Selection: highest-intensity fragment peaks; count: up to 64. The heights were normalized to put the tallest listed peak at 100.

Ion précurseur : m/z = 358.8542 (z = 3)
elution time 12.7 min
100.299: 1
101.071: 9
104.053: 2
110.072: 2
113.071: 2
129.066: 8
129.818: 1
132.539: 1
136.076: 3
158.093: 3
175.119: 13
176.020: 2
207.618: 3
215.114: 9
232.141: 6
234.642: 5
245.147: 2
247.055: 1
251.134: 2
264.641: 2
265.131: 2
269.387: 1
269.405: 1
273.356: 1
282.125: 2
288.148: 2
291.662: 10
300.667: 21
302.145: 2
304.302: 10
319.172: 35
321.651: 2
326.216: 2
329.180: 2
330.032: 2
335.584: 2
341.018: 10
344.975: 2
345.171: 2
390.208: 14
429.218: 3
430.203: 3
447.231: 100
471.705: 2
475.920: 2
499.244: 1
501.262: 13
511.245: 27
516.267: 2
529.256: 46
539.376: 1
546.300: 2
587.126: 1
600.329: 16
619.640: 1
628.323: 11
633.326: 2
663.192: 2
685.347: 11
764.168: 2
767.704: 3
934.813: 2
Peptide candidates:
  MRGPSVGASGR, 99%
Mods: none
Precursor mass error: +0.7 ppm
Matched intensity: 75%
Backbone bonds with an ion: 9 of 10
Protein match: RNA-binding protein 6 (RBM6, P78332)
Protein positions: 1087-1097
Species: Homo sapiens
Neutral mass: 1073.541 Da
Order taken from the database: M1-R2
Fragment assignments: {"GA-CO internal": 101.071, "immonium M": 104.053, "GA internal": 129.066, "y(1)-NH3+": 158.093, "y(1)+": 175.119, "y(2)-NH3+": 215.114, "y(2)+": 232.141, "b(5)++": 265.131, "b(2)+": 288.148, "y(3)-NH3+": 302.145, "y(3)+": 319.172, "b(3)+": 345.171, "y(4)+": 390.208, "y(5)-H2O+": 429.218, "y(5)-NH3+": 430.203, "y(5)+": 447.231, "a(5)+": 501.262, "b(5)-H2O+": 511.245, "b(5)+": 529.256, "y(6)+": 546.300, "a(6)+": 600.329, "b(6)+": 628.323, "y(7)+": 633.326, "b(7)+": 685.347}

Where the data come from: Species: Homo sapiens. The sample: strain: U2OS; material: cells; method: Q Exactive HF. Cleavage enzyme: trypsin. The experiment used HCD for fragmentation.